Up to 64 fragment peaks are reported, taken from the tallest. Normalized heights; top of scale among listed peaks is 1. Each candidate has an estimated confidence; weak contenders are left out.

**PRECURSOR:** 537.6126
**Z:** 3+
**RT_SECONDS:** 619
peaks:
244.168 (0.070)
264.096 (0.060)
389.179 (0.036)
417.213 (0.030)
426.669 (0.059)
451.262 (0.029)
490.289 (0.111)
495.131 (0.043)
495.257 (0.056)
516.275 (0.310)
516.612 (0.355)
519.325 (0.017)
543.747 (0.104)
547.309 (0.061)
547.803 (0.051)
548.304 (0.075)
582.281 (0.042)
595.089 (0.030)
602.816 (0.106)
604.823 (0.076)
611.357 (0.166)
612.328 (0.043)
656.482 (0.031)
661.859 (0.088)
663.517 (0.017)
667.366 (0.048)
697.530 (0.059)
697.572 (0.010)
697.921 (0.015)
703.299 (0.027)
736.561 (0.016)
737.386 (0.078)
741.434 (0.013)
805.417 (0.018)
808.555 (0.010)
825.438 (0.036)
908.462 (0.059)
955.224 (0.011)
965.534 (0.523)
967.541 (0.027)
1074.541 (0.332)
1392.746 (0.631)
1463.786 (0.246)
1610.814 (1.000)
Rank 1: M[Oxidation]AAVEQPEKPAAQPK
Certainty: 95%
Formula: C69H115N19O23S; Calculated monoisotopic mass: 1609.8134 Da; Share of listed intensity explained: 54%; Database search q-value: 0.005; Protein's organism: Escherichia coli; Observed mass: 1609.816 Da
Fragment matches: y2 244.168, b4 389.179, y10++ 547.309, y11-H2O++ 602.816, y6 611.357, y9 965.534, y13 1392.746, y14 1463.786, p 1610.814

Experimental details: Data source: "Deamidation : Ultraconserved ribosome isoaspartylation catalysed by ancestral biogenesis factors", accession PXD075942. Sample species: Escherichia coli. Digestion was done with trypsin. Instrument | timsTOF Pro 2.